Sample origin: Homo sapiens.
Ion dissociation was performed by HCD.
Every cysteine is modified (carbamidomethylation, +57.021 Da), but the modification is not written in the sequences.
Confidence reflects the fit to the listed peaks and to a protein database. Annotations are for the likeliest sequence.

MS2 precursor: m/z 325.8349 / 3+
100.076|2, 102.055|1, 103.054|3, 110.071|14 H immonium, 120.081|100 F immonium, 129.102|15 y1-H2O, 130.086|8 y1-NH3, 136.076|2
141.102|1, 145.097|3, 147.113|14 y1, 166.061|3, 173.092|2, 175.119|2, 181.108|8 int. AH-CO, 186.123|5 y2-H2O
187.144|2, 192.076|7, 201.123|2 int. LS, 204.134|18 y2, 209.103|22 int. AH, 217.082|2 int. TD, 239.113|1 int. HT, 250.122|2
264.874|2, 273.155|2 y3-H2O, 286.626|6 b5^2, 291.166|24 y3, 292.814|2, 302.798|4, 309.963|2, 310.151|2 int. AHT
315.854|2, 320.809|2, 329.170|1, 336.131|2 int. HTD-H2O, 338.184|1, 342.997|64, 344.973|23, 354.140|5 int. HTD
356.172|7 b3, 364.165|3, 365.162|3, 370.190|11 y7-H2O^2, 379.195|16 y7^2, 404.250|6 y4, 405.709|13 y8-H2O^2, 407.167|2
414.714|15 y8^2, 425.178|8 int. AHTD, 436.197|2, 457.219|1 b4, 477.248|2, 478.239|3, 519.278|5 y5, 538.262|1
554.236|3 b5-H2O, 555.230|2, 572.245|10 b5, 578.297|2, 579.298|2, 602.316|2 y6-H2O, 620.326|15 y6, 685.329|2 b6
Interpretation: FAHTDLSGK
Match confidence: confident
PTMs: none
Formula: C43H66N12O14
Matched intensity: 70%
Measured neutral mass: 974.483 Da
Order not shown by the fragments: none